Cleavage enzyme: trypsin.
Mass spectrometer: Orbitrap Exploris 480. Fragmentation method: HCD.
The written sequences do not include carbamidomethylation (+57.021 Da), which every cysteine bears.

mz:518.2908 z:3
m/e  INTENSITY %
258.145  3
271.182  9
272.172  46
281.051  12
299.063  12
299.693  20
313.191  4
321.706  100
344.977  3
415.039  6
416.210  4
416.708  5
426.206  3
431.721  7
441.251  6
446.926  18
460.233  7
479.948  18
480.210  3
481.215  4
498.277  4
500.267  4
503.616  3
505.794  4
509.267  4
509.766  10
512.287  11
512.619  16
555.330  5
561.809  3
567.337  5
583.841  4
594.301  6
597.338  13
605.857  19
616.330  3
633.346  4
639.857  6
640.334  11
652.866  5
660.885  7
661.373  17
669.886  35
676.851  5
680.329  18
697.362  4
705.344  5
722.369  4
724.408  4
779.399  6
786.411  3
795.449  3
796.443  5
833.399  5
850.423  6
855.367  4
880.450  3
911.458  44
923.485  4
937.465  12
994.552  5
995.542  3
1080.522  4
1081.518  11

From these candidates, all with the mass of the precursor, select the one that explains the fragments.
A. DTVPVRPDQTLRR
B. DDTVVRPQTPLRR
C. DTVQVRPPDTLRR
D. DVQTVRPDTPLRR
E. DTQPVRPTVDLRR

DVQTVRPDTPLRR (D). Ion types: b and y; matched: 1 for A, 3 for B, 3 for C, 8 for D and 1 for E.

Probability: 99%
Ion assignments:
  271.18 y4^2
  321.71 y5^2
  505.79 y8^2
  555.33 y9^2
  605.86 y10^2
  669.89 y11^2
  446.93 y11^3
  479.95 y12^3
  796.44 b7
  911.46 b8
  313.19 y5-17^2
  597.34 y10-17^2
  660.89 y11-18^2
  661.37 y11-17^2
  426.21 b4-18
  779.40 b7-17
  512.29 precursor-18^3
  512.62 precursor-17^3